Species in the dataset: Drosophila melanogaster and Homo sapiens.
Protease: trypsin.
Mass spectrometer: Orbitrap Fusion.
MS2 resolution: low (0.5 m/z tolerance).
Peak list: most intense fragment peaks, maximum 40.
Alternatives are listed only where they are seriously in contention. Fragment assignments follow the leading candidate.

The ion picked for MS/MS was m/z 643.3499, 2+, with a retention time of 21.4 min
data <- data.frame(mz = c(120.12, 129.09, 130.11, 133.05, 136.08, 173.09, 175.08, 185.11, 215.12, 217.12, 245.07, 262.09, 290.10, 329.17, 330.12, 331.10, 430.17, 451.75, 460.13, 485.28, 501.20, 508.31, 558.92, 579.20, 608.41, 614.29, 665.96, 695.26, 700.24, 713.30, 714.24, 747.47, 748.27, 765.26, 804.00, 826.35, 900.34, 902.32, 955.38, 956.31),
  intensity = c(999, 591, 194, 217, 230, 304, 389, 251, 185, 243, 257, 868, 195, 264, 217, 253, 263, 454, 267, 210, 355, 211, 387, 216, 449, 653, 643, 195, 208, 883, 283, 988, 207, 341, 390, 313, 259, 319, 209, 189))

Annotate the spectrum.
  175.08 y(1) +R
  329.17 y(3) +PG
  430.17 y(4) +T
  501.20 y(5) +A
  614.29 y(6) +I
  713.30 y(7) +V
  826.35 y(8) +I
  955.38 y(9) +E
  331.10 b(3) +LGC(cam)
  460.13 b(4) +E
  215.12 y(2)-17
  695.26 y(7)-18
  714.24 y(7) 13C

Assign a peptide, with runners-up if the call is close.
{"LGC(cam)EIVIATPGR": 0.99}

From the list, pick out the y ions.
y1, y3, y4, y5, y6, y7, y8 and y9.